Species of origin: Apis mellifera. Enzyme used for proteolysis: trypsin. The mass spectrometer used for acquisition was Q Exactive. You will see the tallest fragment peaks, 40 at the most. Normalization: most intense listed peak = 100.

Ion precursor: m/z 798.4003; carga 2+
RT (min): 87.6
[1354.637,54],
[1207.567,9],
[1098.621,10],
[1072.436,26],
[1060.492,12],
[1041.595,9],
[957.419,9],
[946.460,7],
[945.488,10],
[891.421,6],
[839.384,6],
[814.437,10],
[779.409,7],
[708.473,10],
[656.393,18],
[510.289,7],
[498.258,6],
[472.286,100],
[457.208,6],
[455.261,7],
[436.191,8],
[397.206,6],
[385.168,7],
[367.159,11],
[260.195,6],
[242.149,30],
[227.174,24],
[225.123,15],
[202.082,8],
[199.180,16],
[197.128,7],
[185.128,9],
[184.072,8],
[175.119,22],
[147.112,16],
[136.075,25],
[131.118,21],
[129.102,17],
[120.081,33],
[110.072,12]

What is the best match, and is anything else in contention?
IQFFDMNLDPTVR, 0.99

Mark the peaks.
120.081  immonium F
175.119  y1
225.123  b2-NH3
242.149  b2
455.261  y4-NH3
472.286  y4
814.437  y7
945.488  y8
1060.492  y9
1207.567  y10
1354.637  y11

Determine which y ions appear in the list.
y1, y4, y7, y8, y9, y10 and y11.

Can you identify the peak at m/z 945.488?
The signal at m/z 945.488 is annotated y8: the last 8 residues (MNLDPTVR), charge 1+.

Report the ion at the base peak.
That's y4 at m/z 472.286, in other words the last 4 residues (PTVR), charge 1+.

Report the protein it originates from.
Sodium-coupled monocarboxylate transporter 2 isoform X1 (409467, A0A7M7LQ61), residues 233 to 245.